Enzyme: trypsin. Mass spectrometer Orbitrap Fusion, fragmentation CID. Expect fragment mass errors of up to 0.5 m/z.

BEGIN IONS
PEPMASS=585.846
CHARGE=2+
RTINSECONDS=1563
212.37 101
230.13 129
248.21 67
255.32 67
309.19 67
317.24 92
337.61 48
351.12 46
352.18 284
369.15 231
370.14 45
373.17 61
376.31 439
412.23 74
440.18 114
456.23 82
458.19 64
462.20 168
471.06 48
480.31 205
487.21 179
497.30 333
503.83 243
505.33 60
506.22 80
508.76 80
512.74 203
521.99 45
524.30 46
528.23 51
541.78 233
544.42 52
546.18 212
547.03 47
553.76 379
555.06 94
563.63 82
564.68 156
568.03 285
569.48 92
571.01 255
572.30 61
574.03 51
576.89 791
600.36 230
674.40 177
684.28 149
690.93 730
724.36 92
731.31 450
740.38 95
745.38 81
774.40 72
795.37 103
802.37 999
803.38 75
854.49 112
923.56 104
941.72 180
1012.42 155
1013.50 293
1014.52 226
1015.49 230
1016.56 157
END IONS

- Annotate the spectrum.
  802.37 -> b5; 576.89 -> parent-H2O(2+); 731.31 -> b4; 369.15 -> y3; 600.36 -> b3; 487.21 -> b2; 684.28 -> y6; 440.18 -> y4; 854.49 -> y7; 317.24 -> b1; 803.38 -> b5 M+1; 774.40 -> a5; 572.30 -> a3; 351.12 -> y3-H2O; 370.14 -> y3 M+1

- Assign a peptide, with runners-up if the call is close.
  [+229.1629]-SK[+42.0106]LMAPPR (confident, 99%)

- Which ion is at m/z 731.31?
  That peak, m/z 731.31, is b4: the first 4 residues (SKLM), charge 1+.

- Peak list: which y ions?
  y3, y4, y6 and y7.